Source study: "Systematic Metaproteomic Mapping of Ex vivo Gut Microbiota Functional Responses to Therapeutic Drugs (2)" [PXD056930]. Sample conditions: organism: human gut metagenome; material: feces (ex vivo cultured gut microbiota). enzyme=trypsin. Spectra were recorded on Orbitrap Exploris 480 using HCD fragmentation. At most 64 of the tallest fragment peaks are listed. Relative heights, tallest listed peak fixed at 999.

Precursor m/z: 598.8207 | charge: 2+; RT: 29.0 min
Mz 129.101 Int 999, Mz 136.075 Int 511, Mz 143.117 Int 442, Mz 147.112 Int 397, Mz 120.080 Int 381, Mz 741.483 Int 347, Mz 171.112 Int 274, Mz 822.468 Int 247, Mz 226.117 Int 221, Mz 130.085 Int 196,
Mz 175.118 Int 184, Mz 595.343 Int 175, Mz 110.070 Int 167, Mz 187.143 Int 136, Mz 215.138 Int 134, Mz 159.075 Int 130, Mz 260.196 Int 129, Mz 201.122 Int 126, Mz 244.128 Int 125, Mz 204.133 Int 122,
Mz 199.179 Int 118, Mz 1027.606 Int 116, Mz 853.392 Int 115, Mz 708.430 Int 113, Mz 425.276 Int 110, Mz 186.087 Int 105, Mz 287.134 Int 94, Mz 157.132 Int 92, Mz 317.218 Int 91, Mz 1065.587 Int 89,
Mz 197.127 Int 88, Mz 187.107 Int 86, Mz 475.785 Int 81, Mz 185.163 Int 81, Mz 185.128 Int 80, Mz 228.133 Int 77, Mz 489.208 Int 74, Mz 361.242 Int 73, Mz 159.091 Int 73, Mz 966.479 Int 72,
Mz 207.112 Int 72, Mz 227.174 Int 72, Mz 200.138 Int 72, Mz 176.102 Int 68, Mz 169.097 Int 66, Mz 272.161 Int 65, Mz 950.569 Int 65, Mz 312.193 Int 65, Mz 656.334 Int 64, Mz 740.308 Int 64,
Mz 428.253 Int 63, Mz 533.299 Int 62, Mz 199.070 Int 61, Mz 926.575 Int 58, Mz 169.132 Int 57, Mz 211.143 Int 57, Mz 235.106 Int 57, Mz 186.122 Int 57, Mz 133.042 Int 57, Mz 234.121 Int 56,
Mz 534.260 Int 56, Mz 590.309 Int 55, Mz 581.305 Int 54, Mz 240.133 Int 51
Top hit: MDKNISFTLK
Probability correct: 0.99
Competing matches: -
Mods: none; Formula: C53H89N13O16S; Calculated monoisotopic mass: 1195.6271 Da; Share of listed intensity explained: 36%; Cleavages seen: 8 of 9; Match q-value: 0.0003; Measured neutral mass: 1195.627 Da
Ion assignments:
Mz 129.101 Int 999 (y1-H2O), Mz 136.075 Int 511 (n/a), Mz 143.117 Int 442 (n/a), Mz 147.112 Int 397 (y1), Mz 120.080 Int 381 (imm. F), Mz 741.483 Int 347 (n/a), Mz 171.112 Int 274 (n/a), Mz 822.468 Int 247 (y7), Mz 226.117 Int 221 (n/a), Mz 130.085 Int 196 (y1-NH3),
Mz 175.118 Int 184 (n/a), Mz 595.343 Int 175 (y5), Mz 110.070 Int 167 (n/a), Mz 187.143 Int 136 (n/a), Mz 215.138 Int 134 (n/a), Mz 159.075 Int 130 (n/a), Mz 260.196 Int 129 (y2), Mz 201.122 Int 126 (n/a), Mz 244.128 Int 125 (n/a), Mz 204.133 Int 122 (n/a),
Mz 199.179 Int 118 (n/a), Mz 1027.606 Int 116 (n/a), Mz 853.392 Int 115 (n/a), Mz 708.430 Int 113 (y6), Mz 425.276 Int 110 (n/a), Mz 186.087 Int 105 (n/a), Mz 287.134 Int 94 (n/a), Mz 157.132 Int 92 (n/a), Mz 317.218 Int 91 (n/a), Mz 1065.587 Int 89 (y9),
Mz 197.127 Int 88 (n/a), Mz 187.107 Int 86 (n/a), Mz 475.785 Int 81 (y8 2+), Mz 185.163 Int 81 (n/a), Mz 185.128 Int 80 (n/a), Mz 228.133 Int 77 (n/a), Mz 489.208 Int 74 (b4), Mz 361.242 Int 73 (y3), Mz 159.091 Int 73 (n/a), Mz 966.479 Int 72 (n/a),
Mz 207.112 Int 72 (n/a), Mz 227.174 Int 72 (n/a), Mz 200.138 Int 72 (n/a), Mz 176.102 Int 68 (n/a), Mz 169.097 Int 66 (n/a), Mz 272.161 Int 65 (n/a), Mz 950.569 Int 65 (y8), Mz 312.193 Int 65 (n/a), Mz 656.334 Int 64 (n/a), Mz 740.308 Int 64 (n/a),
Mz 428.253 Int 63 (n/a), Mz 533.299 Int 62 (y9 2+), Mz 199.070 Int 61 (n/a), Mz 926.575 Int 58 (n/a), Mz 169.132 Int 57 (n/a), Mz 211.143 Int 57 (n/a), Mz 235.106 Int 57 (n/a), Mz 186.122 Int 57 (n/a), Mz 133.042 Int 57 (n/a), Mz 234.121 Int 56 (n/a),
Mz 534.260 Int 56 (n/a), Mz 590.309 Int 55 (precursor-NH3 2+), Mz 581.305 Int 54 (n/a), Mz 240.133 Int 51 (n/a)